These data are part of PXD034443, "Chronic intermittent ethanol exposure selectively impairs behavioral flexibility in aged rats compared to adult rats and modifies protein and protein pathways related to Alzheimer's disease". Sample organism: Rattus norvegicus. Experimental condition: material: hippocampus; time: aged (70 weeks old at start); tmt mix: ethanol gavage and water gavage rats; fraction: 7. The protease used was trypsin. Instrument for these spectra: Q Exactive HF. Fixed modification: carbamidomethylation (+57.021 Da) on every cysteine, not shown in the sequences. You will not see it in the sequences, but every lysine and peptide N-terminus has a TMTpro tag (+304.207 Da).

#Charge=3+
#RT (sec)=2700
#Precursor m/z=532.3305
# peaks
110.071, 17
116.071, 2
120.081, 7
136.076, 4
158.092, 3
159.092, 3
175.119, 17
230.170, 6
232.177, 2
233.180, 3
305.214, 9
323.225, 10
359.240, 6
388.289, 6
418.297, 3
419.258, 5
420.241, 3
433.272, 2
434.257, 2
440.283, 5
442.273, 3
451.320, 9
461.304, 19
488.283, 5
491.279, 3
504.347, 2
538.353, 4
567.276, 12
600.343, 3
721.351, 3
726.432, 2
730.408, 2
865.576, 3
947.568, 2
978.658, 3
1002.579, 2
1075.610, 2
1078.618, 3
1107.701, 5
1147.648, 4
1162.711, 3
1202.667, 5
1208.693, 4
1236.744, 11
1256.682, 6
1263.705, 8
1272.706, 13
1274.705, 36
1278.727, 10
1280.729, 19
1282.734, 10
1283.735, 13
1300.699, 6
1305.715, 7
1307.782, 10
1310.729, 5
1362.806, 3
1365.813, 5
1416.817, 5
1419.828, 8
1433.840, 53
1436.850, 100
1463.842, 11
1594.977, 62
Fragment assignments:
  175.119 y1
  359.240 y3
  488.283 y4
  730.408 y6
  1162.711 y7
  433.272 b1
  865.576 b2
  978.658 b3
  1107.701 b4
  1236.744 b5
  158.092 y1-NH3
  1594.977 prec
  305.214 intact tag
Candidates, best first:
- QKIEELAR (prob. 50%)
- QKLEEALR (prob. 35%)
More than one sequence is compatible with the scan.
Observed mass: 1593.970 Da